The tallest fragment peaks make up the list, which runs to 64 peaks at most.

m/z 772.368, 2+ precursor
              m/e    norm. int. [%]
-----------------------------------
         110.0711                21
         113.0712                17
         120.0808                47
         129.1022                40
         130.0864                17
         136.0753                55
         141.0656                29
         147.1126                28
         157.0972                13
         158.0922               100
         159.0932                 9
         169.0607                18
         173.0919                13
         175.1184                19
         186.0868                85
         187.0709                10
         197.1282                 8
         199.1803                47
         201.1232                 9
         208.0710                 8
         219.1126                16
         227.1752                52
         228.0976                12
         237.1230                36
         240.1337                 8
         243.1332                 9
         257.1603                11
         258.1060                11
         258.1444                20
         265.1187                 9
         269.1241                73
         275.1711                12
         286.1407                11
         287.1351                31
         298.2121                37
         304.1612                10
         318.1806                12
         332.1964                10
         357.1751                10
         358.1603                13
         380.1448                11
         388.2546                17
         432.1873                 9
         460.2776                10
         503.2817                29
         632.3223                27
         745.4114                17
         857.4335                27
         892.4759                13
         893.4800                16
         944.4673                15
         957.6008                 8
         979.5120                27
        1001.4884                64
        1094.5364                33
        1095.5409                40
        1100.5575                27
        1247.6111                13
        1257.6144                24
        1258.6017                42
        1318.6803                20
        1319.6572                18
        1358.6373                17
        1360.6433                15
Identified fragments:
147.1126 → y1 +K
275.1711 → y2 +Q
388.2546 → y3 +L
503.2817 → y4 +D
632.3223 → y5 +E
745.4114 → y6 +L
892.4759 → y7 +F
979.5120 → y8 +S
1094.5364 → y9 +D
1358.6373 → y11 +TY
186.0868 → b2 +NA
287.1351 → b3 +T
129.1022 → y1-H2O
130.0864 → y1-NH3
257.1603 → y2-H2O
258.1444 → y2-NH3
169.0607 → b2-NH3
269.1241 → b3-H2O
432.1873 → b4-H2O
158.0922 → a2
173.0919 → AT internal
237.1230 → TY-CO internal
243.1332 → LE internal
265.1187 → TY internal
358.1603 → LED internal
380.1448 → TYD internal
120.0808 → immonium F
136.0753 → immonium Y
1095.5409 → y9 isotope
Sequences that fit:
- NATYDSFLEDLQK | 99%
Calculated monoisotopic mass: 1542.7202 Da
Cleavages seen: 11 of 12
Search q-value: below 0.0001
Source protein: Cofilin/actin-depolymerizing factor homolog isoform X1 (LOC103509384, A0A1S3D1A8)
Taxon: Diaphorina citri
Measured neutral mass: 1542.721 Da
Likely co-fragmented peptide: VGEATETALIVLAEK/2 at m/z 772.43, with b2 157.0972, b3 286.1407, b4 357.1751, y4 460.2776, y9 957.6008

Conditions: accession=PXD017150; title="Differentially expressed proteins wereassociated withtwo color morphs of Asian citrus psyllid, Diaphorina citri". The sample originates from Diaphorina citri. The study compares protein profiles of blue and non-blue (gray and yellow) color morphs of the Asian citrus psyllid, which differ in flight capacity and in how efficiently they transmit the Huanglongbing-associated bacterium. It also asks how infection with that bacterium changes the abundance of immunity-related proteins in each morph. Digest: trypsin. MS used: Q Exactive.